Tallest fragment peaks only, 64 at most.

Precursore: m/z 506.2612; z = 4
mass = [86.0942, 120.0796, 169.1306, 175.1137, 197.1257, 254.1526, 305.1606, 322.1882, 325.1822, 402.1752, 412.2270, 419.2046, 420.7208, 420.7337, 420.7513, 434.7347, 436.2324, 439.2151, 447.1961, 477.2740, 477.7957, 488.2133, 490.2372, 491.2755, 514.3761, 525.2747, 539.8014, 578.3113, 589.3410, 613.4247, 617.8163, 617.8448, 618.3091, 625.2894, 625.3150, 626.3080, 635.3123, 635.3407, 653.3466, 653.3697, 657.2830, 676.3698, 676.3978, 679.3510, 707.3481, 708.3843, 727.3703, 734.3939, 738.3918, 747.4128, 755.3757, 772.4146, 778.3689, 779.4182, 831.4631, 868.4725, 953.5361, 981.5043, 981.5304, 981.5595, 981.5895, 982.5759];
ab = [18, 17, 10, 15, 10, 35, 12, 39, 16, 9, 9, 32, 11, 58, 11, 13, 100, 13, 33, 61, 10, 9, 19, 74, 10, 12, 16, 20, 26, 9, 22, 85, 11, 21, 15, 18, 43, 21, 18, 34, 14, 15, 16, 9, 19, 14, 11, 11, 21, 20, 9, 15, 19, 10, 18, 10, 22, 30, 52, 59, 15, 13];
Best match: ETQWPLLLPYSNYRNK, tentative, 40%
Matched peaks:
- b8, 981.5304
- imm(L/I), 86.0942
- b7, 868.4725
- b6, 755.3757

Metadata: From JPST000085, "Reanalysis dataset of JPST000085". The origin of the sample is Homo sapiens. Conditions of this sample: strain: 585A1 induced pluripotent stem cell line; material: cells. Enzyme: trypsin. Mass spectrometer used: TripleTOF 5600.